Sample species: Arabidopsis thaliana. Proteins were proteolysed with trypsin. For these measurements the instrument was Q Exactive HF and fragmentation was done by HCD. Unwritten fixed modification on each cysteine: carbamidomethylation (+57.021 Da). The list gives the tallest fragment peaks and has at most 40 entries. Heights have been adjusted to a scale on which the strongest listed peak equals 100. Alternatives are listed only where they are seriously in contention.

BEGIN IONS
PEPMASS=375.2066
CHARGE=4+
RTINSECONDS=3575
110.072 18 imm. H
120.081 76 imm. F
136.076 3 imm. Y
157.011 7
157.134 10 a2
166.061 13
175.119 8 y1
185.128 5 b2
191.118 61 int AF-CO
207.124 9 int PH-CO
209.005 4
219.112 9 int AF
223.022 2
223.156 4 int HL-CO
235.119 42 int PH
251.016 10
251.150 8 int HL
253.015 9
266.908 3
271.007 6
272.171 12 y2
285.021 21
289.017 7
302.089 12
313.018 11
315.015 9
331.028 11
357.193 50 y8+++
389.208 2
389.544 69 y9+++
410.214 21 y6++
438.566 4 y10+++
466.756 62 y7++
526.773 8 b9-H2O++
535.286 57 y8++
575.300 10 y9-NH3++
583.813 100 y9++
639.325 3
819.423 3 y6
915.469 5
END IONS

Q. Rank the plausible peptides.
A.
* IAFPHLYNNRPR (99%)

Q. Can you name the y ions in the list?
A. y1, y2, y6, y7, y8, y9 and y10.